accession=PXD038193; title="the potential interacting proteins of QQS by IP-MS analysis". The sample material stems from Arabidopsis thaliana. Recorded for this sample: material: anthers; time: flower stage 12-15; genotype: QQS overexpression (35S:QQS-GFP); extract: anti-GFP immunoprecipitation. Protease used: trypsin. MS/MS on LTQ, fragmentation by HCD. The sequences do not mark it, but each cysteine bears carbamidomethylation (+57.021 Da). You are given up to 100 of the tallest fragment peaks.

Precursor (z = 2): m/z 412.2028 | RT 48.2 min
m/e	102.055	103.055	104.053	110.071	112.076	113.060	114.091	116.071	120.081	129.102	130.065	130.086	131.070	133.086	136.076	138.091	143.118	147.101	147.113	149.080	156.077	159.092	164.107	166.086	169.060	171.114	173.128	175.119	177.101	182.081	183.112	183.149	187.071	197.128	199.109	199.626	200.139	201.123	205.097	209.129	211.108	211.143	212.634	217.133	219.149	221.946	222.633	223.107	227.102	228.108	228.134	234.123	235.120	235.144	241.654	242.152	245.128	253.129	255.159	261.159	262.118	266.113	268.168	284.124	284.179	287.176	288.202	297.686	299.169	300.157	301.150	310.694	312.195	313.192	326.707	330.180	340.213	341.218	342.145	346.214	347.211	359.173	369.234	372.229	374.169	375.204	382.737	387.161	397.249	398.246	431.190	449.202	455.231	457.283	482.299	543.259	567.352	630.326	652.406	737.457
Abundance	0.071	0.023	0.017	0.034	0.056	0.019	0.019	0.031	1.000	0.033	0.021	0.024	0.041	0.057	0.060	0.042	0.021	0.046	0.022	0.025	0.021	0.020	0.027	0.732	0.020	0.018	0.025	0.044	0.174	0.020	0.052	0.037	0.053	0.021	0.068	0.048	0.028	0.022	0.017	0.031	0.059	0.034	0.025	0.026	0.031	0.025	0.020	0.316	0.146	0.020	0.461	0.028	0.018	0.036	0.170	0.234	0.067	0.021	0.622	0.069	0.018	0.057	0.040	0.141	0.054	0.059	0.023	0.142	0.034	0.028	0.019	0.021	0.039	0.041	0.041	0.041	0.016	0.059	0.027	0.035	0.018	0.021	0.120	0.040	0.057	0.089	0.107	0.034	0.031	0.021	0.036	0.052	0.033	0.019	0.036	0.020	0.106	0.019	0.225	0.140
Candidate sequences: {"LNFPEGF": "80%"}
Observed mass: 822.391 Da
Assignments: 166.086 y1; 223.107 y2; 449.202 y4; 228.134 b2; 375.204 b3; 205.097 y2-18; 431.190 y4-18; 211.108 b2-17; 455.231 b4-17; 200.139 a2; 266.113 internal PEG-18; 284.124 internal PEG; 359.173 internal NFP; 374.169 internal FPE; 102.055 imm(E); 120.081 imm(F)